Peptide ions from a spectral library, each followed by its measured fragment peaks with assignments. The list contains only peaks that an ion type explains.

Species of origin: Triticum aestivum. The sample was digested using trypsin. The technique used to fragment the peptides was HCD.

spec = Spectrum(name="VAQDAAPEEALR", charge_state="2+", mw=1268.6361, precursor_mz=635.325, msms=[(112.087, 3, "imm(R-NH3)"), (143.118, 17, "a2"), (158.093, 3, "y1-NH3"), (171.113, 14, "b2"), (175.120, 27, "y1"), (185.130, 2, "int AL"), (187.072, 4, "int DA"), (200.103, 10, "int AQ"), (216.098, 3, "int QD-CO"), (227.104, 3, "int PE"), (244.094, 15, "int QD"), (258.110, 8, "int DAA"), (299.174, 5, "b3"), (315.130, 17, "int AQD"), (356.146, 3, "int PEE"), (357.693, 11, "y6++"), (359.241, 7, "y3"), (386.166, 6, "int AQDA"), (397.175, 2, "b4-NH3"), (414.199, 4, "b4"), (427.185, 4, "int APEE"), (488.289, 8, "y4"), (541.268, 12, "y10-H2O++"), (617.332, 8, "y5"), (697.357, 5, "y6-NH3"), (714.379, 100, "y6"), (785.416, 39, "y7"), (856.454, 36, "y8"), (911.424, 5, "b9"), (971.479, 46, "y9"), (1082.523, 7, "y10-NH3"), (1099.546, 8, "y10"), (1170.581, 5, "y11")])
Estimated confidence: 99%